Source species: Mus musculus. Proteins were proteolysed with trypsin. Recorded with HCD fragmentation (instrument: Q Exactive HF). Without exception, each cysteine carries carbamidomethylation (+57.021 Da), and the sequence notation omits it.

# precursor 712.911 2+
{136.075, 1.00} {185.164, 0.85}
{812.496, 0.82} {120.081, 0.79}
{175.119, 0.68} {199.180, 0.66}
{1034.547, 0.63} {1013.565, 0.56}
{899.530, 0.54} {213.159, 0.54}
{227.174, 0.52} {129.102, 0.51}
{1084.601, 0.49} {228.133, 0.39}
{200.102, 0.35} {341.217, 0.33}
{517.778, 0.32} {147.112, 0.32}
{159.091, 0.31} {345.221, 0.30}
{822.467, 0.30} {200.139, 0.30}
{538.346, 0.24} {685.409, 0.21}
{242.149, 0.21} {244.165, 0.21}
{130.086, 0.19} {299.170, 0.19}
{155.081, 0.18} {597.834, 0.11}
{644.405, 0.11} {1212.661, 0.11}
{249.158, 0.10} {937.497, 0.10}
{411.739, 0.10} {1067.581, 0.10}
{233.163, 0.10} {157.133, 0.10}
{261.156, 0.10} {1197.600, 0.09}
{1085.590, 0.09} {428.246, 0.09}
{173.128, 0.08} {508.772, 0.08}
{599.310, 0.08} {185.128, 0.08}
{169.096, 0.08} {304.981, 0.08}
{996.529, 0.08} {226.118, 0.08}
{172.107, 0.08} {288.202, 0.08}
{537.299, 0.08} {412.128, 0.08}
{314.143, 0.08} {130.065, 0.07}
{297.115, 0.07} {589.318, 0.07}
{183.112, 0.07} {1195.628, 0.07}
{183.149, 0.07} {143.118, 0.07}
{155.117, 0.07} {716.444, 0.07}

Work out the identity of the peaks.
y1 +R 175.119, y2 +L 288.202, y3 +G 345.221, y6 +SLV 644.405, y8 +PA 812.496, y9 +S 899.530, y10 +N 1013.565, y11 +A 1084.601, y12 +Q 1212.661, b2 +LV 213.159, b3 +Q 341.217, y10-NH3 996.529, y11-NH3 1067.581, y12-NH3 1195.628, y12-H2O++ 597.834, a2 185.164, VQA internal 299.170, QAN internal 314.143

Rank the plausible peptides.
LVQANSPASLVGLR
Match confidence: 99%
Could also be: n/a

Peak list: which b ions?
b2 and b3.

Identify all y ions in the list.
y1, y2, y3, y6, y8, y9, y10, y11 and y12.

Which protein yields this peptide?
Syntenin-1 (Sdcbp, O08992), residues 141 to 154.